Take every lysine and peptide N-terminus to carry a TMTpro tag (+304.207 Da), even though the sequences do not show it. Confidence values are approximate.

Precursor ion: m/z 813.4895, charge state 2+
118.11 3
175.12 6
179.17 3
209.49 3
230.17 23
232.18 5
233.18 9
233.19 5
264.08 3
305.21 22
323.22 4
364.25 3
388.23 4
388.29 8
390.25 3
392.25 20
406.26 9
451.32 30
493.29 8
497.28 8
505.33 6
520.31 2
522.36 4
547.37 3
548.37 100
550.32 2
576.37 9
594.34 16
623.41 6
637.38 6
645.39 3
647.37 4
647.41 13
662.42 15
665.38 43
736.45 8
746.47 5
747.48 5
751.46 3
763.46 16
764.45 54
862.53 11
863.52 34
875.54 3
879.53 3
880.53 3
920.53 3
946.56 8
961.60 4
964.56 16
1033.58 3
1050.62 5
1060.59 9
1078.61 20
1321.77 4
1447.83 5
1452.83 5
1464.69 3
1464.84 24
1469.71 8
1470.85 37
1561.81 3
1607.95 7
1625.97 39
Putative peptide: TAVVP[Oxidation]GTSAAK - 0.55
Observed mass: 1624.964 Da
Labelled peaks: 548.37 is a3, 764.45 is y5-NH3, 1625.97 is p, 451.32 is y1, 305.21 is intact tag, 763.46 is y5-H2O, 662.42 is y4-H2O, 406.26 is b1, 576.37 is b3, 946.56 is b7, 505.33 is y2-NH3, 1050.62 is y8, 522.36 is y2, 1033.58 is b8

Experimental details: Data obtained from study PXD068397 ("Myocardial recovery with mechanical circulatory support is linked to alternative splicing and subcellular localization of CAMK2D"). The sample was prepared from Homo sapiens. Proteolysis was carried out with trypsin. Note that the instrument was Q Exactive HF-X. Fragments with a clear isotope pattern were recalculated as singly charged ions.